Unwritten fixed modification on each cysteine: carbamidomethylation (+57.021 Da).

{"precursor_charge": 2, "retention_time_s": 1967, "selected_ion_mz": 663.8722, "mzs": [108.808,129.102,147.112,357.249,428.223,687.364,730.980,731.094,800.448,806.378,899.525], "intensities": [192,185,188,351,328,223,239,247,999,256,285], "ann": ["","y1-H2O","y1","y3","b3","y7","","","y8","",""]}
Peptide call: GQK[GG]VLDSGAPIK (fairly high, 90%)
Formula: C57H99N17O19
Precursor mass error: -0.4 ppm
Bond coverage: 5 of 11
Observed mass: 1325.730 Da
Order not fixed by the main ion series: G1-K3, D6-A9, P10-I11

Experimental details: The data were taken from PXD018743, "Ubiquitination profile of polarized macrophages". The biological material was derived from Mus musculus. Sample conditions: material: macrophages; treatment: interleukin-4; extract: K-ε-GG ubiquitin remnant peptide enrichment. The proteins had been digested by trypsin. Note that the data were acquired on Q Exactive with HCD fragmentation.